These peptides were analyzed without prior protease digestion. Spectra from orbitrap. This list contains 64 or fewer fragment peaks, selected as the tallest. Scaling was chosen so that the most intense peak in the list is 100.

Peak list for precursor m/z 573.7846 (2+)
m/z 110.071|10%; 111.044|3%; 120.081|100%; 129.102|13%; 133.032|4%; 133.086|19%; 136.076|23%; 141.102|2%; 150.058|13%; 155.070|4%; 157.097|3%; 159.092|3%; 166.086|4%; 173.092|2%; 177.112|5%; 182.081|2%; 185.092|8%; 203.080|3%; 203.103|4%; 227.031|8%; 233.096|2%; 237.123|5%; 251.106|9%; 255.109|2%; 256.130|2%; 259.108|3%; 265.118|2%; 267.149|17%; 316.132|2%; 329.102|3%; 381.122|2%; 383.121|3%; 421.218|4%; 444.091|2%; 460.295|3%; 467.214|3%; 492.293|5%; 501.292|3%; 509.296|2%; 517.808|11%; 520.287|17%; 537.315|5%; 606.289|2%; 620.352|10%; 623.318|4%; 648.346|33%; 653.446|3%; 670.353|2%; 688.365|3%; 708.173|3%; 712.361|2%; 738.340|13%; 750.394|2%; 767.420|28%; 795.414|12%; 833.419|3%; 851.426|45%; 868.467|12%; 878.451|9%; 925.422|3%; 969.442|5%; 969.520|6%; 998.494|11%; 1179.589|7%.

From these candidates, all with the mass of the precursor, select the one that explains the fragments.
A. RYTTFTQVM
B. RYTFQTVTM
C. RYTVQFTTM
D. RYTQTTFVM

RYTVQFTTM, listed as C. Matched b and y ions: 2 for A, 3 for B, 6 for C and 2 for D.

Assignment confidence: 99%
Explained peaks:
ion	m/z
F immonium	120.081
Y immonium	136.076
y1	150.058
y2-H2O	233.096
y2	251.106
b3	421.218
a4	492.293
b4	520.287
a5	620.352
b5	648.346
a6	767.420
b6	795.414
b7-H2O	878.451